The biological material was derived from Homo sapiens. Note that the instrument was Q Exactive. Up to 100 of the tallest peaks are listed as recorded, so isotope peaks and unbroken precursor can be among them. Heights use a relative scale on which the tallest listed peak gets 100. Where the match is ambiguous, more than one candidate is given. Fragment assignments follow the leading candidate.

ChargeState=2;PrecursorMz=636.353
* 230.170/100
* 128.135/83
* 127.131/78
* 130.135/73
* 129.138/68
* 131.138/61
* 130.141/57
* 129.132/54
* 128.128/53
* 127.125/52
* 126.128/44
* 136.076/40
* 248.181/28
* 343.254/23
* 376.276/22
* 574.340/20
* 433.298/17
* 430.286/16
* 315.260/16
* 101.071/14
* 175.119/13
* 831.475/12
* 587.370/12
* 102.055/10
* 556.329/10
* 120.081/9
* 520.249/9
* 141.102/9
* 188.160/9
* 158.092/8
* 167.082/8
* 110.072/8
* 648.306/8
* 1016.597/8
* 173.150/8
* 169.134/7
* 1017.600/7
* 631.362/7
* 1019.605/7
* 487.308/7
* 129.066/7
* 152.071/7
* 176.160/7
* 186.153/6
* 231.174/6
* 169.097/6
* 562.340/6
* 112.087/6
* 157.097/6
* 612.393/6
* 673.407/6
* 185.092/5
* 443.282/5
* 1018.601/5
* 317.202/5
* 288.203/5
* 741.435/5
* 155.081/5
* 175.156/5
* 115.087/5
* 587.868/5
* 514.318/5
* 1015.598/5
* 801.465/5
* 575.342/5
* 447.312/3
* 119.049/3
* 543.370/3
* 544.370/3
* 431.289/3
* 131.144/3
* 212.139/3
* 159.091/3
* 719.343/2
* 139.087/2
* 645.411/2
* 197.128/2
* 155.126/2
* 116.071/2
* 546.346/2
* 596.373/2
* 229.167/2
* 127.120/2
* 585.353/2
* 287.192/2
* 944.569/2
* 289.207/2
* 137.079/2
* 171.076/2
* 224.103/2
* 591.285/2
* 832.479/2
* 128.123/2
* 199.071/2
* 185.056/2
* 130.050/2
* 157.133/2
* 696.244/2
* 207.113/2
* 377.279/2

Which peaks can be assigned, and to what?
376.276: y1, 433.298: y2, 562.340: y3, 343.254: b1, 430.286: b2, 543.370: b3, 631.362: y4-H3PO4, 831.475: y6-H3PO4, 612.393: b4-H3PO4, 741.435: b5-H3PO4, 315.260: a1, 587.370: p-H3PO4++, 102.055: imm E, 230.170: whole tag, 126.128: reporter, 127.120: reporter, 127.125: reporter, 127.131: reporter, 128.123: reporter, 128.128: reporter, 128.135: reporter, 129.132: reporter, 129.138: reporter, 130.135: reporter, 130.141: reporter, 131.138: reporter, 131.144: reporter, 231.174: whole tag M+1, 377.279: y1 M+1, 431.289: b2 M+1, 587.868: p-H3PO4++ M+1, 832.479: y6-H3PO4 M+1

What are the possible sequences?
(tmt)-LSLS(ph)EGK(tmt) 99%